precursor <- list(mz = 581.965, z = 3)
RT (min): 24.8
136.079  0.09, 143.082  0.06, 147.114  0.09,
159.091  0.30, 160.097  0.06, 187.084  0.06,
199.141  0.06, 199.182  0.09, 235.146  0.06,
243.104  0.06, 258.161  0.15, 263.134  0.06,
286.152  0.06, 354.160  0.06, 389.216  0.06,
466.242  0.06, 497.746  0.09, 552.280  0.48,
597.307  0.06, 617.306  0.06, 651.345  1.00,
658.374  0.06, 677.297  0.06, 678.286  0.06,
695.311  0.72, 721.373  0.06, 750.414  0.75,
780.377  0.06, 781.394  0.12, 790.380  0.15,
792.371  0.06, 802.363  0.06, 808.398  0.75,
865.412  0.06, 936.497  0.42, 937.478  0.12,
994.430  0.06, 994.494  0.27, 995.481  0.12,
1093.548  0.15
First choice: HNTINDLWVVYNQK
Confidence in the match: 0.99
Formula: C79H118N22O23; Explained intensity: 72%; Bond coverage: 8 of 13
Peak assignments: 651.345 -> y5 | 808.398 -> b7 | 750.414 -> y6 | 695.311 -> b6 | 552.280 -> y4 | 936.497 -> y7 | 159.091 -> imm. W | 1093.548 -> b9 | 790.380 -> b7-H2O | 147.114 -> y1 | 497.746 -> b8++ | 160.097 -> imm. W iso1 | 389.216 -> y3 | 466.242 -> b4 | 677.297 -> b6-H2O | 678.286 -> b6-NH3

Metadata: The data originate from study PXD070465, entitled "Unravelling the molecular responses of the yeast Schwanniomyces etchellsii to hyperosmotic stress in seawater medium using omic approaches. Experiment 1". Recorded for this sample: organism: Schwanniomyces etchellsii; strain: CECT 11406; material: yeast cells. Digestion protease: trypsin. MS instrument: TripleTOF 6600+.